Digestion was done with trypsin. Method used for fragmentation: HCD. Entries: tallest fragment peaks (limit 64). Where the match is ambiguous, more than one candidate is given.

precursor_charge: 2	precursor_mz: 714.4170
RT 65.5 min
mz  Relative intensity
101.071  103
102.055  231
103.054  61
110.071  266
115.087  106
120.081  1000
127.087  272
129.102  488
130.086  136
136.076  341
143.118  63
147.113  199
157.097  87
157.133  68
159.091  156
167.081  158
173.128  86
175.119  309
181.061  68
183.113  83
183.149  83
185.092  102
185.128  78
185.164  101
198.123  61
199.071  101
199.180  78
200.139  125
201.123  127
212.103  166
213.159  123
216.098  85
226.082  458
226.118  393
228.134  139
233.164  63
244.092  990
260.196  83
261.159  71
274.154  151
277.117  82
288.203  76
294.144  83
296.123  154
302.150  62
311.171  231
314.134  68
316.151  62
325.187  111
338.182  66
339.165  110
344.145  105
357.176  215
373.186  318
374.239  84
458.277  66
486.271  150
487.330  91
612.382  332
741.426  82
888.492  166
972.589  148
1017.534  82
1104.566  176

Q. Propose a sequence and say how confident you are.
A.
1. ENIVPQFILNLK - 99%

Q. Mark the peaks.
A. Imm-Q at 101.071 | a1 at 102.055 | Imm-F at 120.081 | y1-H2O at 129.102 | y1-NH3 at 130.086 | y1 at 147.113 | a2 at 216.098 | b2-H2O at 226.082 | b2 at 244.092 | y2 at 260.196 | internal VPQ at 325.187 | b3-H2O at 339.165 | b3 at 357.176 | internal PQF at 373.186 | y3 at 374.239 | internal PQFI at 486.271 | y8 at 972.589

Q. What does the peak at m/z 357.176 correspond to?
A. Identity of m/z 357.176: b3 - the first 3 residues (ENI), charge 1+.

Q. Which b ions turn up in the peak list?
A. b2 and b3.

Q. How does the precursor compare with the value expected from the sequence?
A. Expected m/z 714.4165; deviation +0.7 ppm.